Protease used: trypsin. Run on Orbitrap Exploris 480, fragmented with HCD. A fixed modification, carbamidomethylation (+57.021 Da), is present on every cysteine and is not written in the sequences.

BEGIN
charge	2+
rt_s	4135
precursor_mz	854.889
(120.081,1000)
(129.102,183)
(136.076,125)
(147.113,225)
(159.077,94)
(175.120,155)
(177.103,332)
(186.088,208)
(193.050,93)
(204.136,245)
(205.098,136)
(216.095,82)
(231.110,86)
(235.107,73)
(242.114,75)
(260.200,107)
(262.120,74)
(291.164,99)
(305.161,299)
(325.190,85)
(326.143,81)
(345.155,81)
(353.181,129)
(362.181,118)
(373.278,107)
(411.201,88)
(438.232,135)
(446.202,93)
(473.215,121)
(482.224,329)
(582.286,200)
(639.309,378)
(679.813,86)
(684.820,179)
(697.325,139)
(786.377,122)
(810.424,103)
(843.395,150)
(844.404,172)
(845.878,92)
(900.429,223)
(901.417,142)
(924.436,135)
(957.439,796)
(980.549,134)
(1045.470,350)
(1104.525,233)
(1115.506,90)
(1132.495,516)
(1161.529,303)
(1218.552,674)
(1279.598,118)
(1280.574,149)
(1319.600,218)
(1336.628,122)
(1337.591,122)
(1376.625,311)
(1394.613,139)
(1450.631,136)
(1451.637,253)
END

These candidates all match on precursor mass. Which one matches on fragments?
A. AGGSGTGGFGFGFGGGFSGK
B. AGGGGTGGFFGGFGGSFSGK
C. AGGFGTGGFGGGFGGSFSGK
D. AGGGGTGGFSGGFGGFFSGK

Option: C; peptide: AGGFGTGGFGGGFGGSFSGK. Ion matches (b and y): 5 for A, 10 for B, 16 for C and 5 for D.

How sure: very strong, 99%
Interpreted peaks:
m/z 120.081: imm. F
m/z 957.439: y11
m/z 1218.552: y14
m/z 639.309: y7
m/z 177.103: internal-GF-CO
m/z 1376.625: y16
m/z 1161.529: y13
m/z 204.136: y2
m/z 1104.525: y12
m/z 147.113: y1
m/z 900.429: y10
m/z 1319.600: y15
m/z 186.088: b3
m/z 582.286: y6
m/z 129.102: y1-H2O
m/z 843.395: y9
m/z 205.098: internal-GF
m/z 438.232: y4
m/z 786.377: y8
m/z 473.215: b6-H2O
m/z 291.164: y3
m/z 159.077: internal-GT
m/z 845.878: prec-H2O²⁺
m/z 679.813: y16-H2O²⁺
m/z 262.120: internal-GGF
m/z 235.107: internal-SF